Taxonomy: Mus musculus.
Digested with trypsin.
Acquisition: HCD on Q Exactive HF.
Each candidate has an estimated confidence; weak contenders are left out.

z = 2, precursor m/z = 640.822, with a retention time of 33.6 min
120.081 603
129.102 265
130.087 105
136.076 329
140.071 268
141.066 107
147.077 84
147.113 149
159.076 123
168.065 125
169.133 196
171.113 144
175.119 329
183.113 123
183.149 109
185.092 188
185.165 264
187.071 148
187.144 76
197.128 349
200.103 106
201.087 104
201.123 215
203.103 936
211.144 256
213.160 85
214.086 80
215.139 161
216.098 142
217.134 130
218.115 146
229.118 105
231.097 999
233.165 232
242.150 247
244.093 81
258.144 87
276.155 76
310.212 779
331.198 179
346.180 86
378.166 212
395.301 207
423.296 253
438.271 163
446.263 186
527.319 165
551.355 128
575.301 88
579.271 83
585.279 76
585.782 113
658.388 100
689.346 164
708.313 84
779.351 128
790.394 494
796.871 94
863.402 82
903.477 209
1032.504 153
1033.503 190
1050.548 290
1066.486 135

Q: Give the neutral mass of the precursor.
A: 1279.629 Da = 2 × (m/z − 1.00728).

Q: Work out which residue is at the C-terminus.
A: K, that is, lysine.

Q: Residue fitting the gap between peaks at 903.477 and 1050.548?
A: Difference 147.071, in line with phenylalanine (F) (residue mass 147.068).

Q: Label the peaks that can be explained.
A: 147.113 y1; 276.155 y2; 446.263 y4; 575.301 y5; 689.346 y6; 790.394 y7; 903.477 y8; 1050.548 y9; 231.097 b2; 378.166 b3; 129.102 y1-H2O; 130.087 y1-NH3; 258.144 y2-H2O; 203.103 a2; 120.081 F immonium

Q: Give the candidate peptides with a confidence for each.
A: TEFLTNEGLEK
Certainty: 0.99

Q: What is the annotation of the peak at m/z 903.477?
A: The peak at m/z 903.477 is assigned to y8, which represents the last 8 residues (LTNEGLEK), charge 1+.

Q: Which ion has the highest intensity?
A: That peak, m/z 231.097, is b2: the first 2 residues (TE), charge 1+.